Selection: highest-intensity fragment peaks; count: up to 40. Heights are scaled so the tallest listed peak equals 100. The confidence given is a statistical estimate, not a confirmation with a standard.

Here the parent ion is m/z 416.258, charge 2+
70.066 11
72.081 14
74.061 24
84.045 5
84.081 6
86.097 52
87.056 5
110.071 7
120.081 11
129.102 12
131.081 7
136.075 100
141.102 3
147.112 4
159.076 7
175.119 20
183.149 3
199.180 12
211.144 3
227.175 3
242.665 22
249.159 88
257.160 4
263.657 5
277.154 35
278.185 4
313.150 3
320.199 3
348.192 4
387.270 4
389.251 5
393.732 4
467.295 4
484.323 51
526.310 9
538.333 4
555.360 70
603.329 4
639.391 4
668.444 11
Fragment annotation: y1 +R (175.119), y3 +IV (387.270), y4 +P (484.323), y4++ (242.665), y5 +A (555.360), y5++ (278.185), y6 +L (668.444), b2 +YL (277.154), b3 +A (348.192), y2-NH3 (257.160), y4-NH3 (467.295), y5-NH3 (538.333), b6-H2O (639.391), a2 (249.159), a3 (320.199), internal PI-CO (183.149), internal PI (211.144), Imm-P (70.066), Imm-V (72.081), Imm-L/I (86.097), Imm-Y (136.075)
Assignment: YLAPIVR
Est. probability: 99%
Modified residues: none | Calculated monoisotopic mass: 830.5014 Da | Intensity explained: 79% | Bonds covered: 5 of 6 | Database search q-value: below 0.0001 | Residues the ladder does not order: I5-V6

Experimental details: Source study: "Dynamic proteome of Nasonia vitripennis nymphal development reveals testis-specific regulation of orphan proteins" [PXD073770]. Organism of origin: Nasonia vitripennis. Proteins were cut into peptides with trypsin. Spectrometer: Q Exactive HF.